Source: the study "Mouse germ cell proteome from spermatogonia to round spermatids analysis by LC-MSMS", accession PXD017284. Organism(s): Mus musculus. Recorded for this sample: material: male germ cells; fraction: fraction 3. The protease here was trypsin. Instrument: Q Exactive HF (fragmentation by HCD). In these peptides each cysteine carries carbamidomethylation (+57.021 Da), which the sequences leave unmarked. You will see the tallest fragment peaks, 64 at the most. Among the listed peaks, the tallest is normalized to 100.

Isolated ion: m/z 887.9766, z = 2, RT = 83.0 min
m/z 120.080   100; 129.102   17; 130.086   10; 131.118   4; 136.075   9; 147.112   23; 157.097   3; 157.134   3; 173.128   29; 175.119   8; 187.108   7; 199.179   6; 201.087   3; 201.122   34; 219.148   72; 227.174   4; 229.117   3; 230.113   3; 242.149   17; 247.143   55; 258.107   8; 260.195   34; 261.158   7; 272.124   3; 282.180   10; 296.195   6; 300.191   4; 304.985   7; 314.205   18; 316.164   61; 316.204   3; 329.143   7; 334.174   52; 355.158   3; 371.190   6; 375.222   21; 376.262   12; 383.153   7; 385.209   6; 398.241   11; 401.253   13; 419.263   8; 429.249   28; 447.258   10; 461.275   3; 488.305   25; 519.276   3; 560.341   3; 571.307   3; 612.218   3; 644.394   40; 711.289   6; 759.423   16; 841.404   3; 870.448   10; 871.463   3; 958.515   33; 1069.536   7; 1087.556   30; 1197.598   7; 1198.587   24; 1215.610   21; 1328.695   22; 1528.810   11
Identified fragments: 147.112 -> y1; 260.195 -> y2; 375.222 -> y3; 488.305 -> y4; 644.394 -> y6; 759.423 -> y7; 958.515 -> y9; 1087.556 -> y10; 1215.610 -> y11; 1328.695 -> y12; 1528.810 -> y14; 247.143 -> b2; 334.174 -> b3; 447.258 -> b4; 560.341 -> b5; 129.102 -> y1-H2O; 130.086 -> y1-NH3; 870.448 -> y8-NH3; 1197.598 -> y11-H2O; 1198.587 -> y11-NH3; 316.164 -> b3-H2O; 429.249 -> b4-H2O; 219.148 -> a2; 419.263 -> a4; 157.097 -> internal GV; 173.128 -> internal SL-CO; 187.108 -> internal VS; 199.179 -> internal LL-CO; 201.087 -> internal EA; 201.122 -> internal SL; 227.174 -> internal LL; 229.117 -> internal LD; 230.113 -> internal QE-CO; 242.149 -> internal LQ; 258.107 -> internal QE; 272.124 -> internal DGV; 282.180 -> internal VSL-H2O; 296.195 -> internal SLL-H2O; 300.191 -> internal VSL; 314.205 -> internal SLL; 329.143 -> internal QEA; 371.190 -> internal LQE; 120.080 -> immonium F
Suggested sequence: FVSLLQEAQDGVLDLK
Posterior probability: 99%
Modified residues: none | Matched intensity: 88% | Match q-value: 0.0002 | From protein: Transcription factor E2F5 (E2f5, Q61502) | Observed mass: 1773.939 Da | Stretches of unproven order: F1-V2, A8-Q9, G11-V12